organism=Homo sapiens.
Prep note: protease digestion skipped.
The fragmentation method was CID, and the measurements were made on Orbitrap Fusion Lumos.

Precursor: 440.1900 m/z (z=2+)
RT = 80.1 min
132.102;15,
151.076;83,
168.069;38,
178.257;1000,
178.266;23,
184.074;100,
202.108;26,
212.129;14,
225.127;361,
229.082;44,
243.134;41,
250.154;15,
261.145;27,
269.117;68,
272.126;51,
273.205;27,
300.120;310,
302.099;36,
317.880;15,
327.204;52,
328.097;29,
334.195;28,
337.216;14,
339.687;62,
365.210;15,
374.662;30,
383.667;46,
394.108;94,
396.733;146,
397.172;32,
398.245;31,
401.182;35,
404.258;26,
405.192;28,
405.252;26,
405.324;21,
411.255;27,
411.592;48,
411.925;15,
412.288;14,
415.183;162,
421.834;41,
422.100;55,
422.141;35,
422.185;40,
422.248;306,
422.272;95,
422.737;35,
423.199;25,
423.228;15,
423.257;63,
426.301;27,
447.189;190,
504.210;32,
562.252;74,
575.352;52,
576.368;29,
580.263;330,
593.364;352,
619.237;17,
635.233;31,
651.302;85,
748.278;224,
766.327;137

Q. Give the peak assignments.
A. {"y1": 132.102, "y2": 261.145, "y5": 580.263, "y6": 651.302, "y7": 766.327, "b2": 229.082, "b3": 300.120, "b4": 447.189, "b5": 504.210, "b6": 619.237, "b7": 748.278, "y2-H2O": 243.134, "y4-H2O": 415.183, "y5-H2O": 562.252, "a3": 272.126, "internal-GDE": 302.099}

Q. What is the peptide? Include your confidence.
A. (+42.01)-ADAFGDEL
ID confidence: near certain

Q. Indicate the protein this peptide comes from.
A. Exosome RNA helicase MTR4 (MTREX, P42285), residues 2 to 9.